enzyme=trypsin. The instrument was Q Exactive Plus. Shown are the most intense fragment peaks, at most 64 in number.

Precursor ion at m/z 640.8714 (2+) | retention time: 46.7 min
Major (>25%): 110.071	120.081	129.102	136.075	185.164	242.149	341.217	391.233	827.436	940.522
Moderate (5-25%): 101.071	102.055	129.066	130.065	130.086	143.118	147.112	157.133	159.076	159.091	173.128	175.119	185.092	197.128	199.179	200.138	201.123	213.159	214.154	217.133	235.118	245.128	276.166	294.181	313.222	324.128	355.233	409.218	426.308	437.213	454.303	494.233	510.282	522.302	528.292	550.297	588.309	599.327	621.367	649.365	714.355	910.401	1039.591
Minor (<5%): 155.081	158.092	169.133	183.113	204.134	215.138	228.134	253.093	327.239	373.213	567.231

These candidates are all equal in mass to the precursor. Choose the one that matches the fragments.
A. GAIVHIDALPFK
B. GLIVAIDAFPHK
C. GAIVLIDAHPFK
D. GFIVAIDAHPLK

It's C: GAIVLIDAHPFK. Compare the matched b and y ions: 8 for A, 6 for B, 13 for C and 1 for D.

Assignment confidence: 99%
Fragment matches:
a2	101.071
immonium H	110.071
immonium F	120.081
b2	129.066
y1-H2O	129.102
y1-NH3	130.086
y1	147.112
IV-CO internal	185.164
IV internal	213.159
a3	214.154
PF-CO internal	217.133
HP internal	235.118
b3	242.149
PF internal	245.128
y2	294.181
a4	313.222
DAH internal	324.128
b4	341.217
y3	391.233
a5	426.308
b5	454.303
y4-H2O	510.282
y4	528.292
y5	599.327
y6	714.355
y7	827.436
y8	940.522
y9	1039.591
Probably co-isolated: HDWQNTVQPGFDGFDR/3 at m/z 640.29, with y1 175.119, b2 253.093, y3 437.213, y4 494.233, b4 567.231, y8 910.401